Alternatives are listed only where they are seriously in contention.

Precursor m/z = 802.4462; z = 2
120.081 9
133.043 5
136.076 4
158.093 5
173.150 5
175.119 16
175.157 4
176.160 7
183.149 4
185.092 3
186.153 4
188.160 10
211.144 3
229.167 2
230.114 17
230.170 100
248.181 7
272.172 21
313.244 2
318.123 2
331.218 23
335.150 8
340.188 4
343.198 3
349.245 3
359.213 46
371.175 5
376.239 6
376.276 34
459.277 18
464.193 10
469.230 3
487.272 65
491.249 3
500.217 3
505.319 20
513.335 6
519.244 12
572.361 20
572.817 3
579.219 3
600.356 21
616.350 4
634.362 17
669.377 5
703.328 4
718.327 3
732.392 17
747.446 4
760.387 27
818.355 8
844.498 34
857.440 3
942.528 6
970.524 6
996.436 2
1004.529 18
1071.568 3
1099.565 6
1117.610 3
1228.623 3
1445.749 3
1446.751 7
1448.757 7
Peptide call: (+229.16)-EQIC(+57.02)PLEEK(+229.16)
ID confidence: 99%
Chemical formula: C64[13C]8H120N14[15N]2O22S
Precursor mass error: +5.3 ppm
Precursor neutral mass: 1602.878 Da
Order not shown by the fragments: none
Peak annotations: Imm-C(cam) (133.04) | internal-PL-CO (183.15) | internal-PL (211.14) | intact tag (230.17) | a1 (331.22) | internal-PLE (340.19) | b1 (359.21) | internal-IC(+57.02)P (371.18) | y1 (376.28) | a2 (459.28) | internal-PLEE (469.23) | b2 (487.27) | internal-C(+57.02)PLE (500.22) | y2 (505.32) | a3 (572.36) | b3 (600.36) | y3-H2O (616.35) | y3 (634.36) | a4 (732.39) | y4 (747.45) | b4 (760.39) | y5 (844.50) | b5 (857.44) | a6 (942.53) | b6 (970.52) | y6 (1004.53) | a7 (1071.57) | b7 (1099.57) | y7 (1117.61)

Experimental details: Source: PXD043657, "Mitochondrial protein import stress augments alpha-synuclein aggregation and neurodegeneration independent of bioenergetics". The sample is from Mus musculus. Experimental condition: material: spinal cord, Triton X-100 insoluble fraction; extract: 0.5% Triton X-100 insoluble fraction. Proteins were subjected to digestion with trypsin. The measurements were made on Orbitrap Fusion Lumos.